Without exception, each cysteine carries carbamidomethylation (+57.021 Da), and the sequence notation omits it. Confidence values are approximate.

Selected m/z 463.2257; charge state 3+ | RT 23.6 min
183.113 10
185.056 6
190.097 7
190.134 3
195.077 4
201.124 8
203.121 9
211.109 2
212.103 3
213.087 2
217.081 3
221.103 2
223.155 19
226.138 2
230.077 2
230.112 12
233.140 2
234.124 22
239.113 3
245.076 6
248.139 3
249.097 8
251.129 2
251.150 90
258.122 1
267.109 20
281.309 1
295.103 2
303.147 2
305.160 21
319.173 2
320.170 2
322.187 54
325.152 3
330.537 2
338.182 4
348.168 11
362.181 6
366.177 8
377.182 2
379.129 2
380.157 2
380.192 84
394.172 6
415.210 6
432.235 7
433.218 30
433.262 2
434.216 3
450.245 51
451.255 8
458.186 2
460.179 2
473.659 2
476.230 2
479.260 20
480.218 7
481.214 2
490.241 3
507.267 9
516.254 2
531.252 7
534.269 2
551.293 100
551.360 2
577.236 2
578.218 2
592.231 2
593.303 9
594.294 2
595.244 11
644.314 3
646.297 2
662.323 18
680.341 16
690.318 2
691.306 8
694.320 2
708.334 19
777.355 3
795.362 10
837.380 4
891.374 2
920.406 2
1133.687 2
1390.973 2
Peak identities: 322.187 = y2 +FR, 450.245 = y3 +Q, 551.293 = y4 +T, 680.341 = y5 +E, 795.362 = y6 +D, 251.150 = b2 +LH, 380.192 = b3 +E, 479.260 = b4 +V, 593.303 = b5 +N, 708.334 = b6 +D, 837.380 = b7 +E, 305.160 = y2-17, 432.235 = y3-18, 433.218 = y3-17, 534.269 = y4-17, 662.323 = y5-18, 777.355 = y6-18, 233.140 = b2-18, 362.181 = b3-18, 690.318 = b6-18, 691.306 = b6-17, 920.406 = b8-18, 223.155 = a2, 212.103 = int. TQ-18, 217.081 = int. DE-28, 230.077 = int. ND, 230.112 = int. TQ, 239.113 = int. HE-28, 245.076 = int. DE, 249.097 = int. HE-18, 267.109 = int. HE, 348.168 = int. HEV-18, 366.177 = int. HEV, 377.182 = int. TQF, 458.186 = int. EVND, 480.218 = int. HEVN
Top candidate: LHEVNDETQFR (almost certain, 99%)
Modifications: none
Calculated mass: 1386.6528 Da
Mass error: +1.8 ppm
Bonds covered: 8 of 10
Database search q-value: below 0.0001
Organism: Leishmania mexicana

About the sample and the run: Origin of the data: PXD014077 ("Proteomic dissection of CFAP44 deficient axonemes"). The sample comes from Leishmania mexicana MHOM/GT/2001/U1103. Sample details: strain: MHOM/GT/2001/U1103 Cas9 T7; material: flagellar skeletons (axonemes) of promastigotes; genotype: parental (Cas9 T7); extract: detergent- and salt-insoluble flagellar skeleton fraction. Protein cleavage by trypsin. Which instrument and fragmentation? Q Exactive and HCD.